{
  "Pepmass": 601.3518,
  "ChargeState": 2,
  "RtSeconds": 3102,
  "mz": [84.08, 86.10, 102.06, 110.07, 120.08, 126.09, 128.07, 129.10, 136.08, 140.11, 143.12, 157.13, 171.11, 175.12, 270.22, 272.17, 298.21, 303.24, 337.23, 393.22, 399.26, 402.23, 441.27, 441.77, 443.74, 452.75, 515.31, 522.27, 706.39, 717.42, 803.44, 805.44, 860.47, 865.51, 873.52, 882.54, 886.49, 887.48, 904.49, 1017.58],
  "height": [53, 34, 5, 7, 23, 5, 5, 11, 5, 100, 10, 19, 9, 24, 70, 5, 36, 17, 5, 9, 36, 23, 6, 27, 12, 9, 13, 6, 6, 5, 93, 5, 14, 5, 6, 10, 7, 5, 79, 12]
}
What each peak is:
* 803.44 = y6+
* 904.49 = y7+
* 270.22 = a2+
* 298.21 = b2+
* 399.26 = b3+
* 86.10 = imm L/I
* 175.12 = y1+
* 120.08 = imm F
* 402.23 = y6++
* 157.13 = a1+
* 443.74 = y7-H2O++
* 1017.58 = y8+
* 452.75 = y7++
* 393.22 = y3+
* 706.39 = y5+
* 522.27 = y4+
* 102.06 = imm E
Rank 1: K[Propionyl]LTPK[Propionyl]EAFR (confidence 90%)
Mods: propionylation on K1 and propionylation on K5 | Chemical formula: C56H92N14O15 | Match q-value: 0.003 | Protein's organism: Homo sapiens | Residues the ladder does not order: A7-F8

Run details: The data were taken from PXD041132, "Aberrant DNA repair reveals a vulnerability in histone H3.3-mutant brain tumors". Sample from Homo sapiens. Sample conditions: strain: U2OS; material: cells (histone gel bands from total extract). Protease used: trypsin. Setup: Q Exactive HF, HCD.